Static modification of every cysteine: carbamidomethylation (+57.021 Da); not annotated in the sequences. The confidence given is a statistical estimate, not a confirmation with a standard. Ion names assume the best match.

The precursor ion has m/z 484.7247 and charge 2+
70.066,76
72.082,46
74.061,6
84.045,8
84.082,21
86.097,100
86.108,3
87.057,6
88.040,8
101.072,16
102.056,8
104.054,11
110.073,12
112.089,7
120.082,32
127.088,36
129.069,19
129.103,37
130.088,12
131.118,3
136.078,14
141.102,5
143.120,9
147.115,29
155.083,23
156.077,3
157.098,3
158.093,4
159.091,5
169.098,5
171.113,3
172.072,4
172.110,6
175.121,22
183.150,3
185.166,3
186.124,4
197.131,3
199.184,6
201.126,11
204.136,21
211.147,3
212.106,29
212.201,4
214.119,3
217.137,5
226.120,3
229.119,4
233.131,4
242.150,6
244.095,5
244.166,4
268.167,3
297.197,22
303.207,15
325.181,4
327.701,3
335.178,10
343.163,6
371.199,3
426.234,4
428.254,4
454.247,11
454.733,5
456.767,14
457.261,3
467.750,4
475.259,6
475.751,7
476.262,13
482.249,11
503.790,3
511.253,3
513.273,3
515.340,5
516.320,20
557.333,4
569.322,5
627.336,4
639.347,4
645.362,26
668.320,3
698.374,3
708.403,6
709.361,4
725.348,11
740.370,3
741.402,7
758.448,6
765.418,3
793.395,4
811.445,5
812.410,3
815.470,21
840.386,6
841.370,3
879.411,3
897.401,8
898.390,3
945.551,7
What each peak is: y1 = 147.115, y3 = 335.178, y4 = 482.249, y5 = 668.320, y6 = 725.348, y7 = 840.386, y8 = 897.401, b2 = 129.069, b3 = 244.095, y1-18 = 129.103, y1-17 = 130.088, a2 = 101.072, immonium K-17 = 84.082, immonium D = 88.040, immonium M = 104.054, immonium F = 120.082, immonium W = 159.091
Best hit: AGDGWFGMK
How sure: 85%
Monoisotopic mass: 967.4222 Da
Share of listed intensity explained: 23%
Backbone bonds with an ion: 7 of 8
Source protein: Deoxynucleotidyltransferase terminal-interacting protein 2 (DNTTIP2, Q5QJE6)
Protein positions: 641-649
Termini: one end was not made by the enzyme
Order not shown by the fragments: G7-M8

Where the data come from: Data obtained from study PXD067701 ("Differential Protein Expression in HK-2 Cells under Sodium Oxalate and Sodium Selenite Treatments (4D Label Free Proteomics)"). Sampled organism(s): Homo sapiens. Enzyme: trypsin. The instrument was Q Exactive, and the fragmentation method was HCD.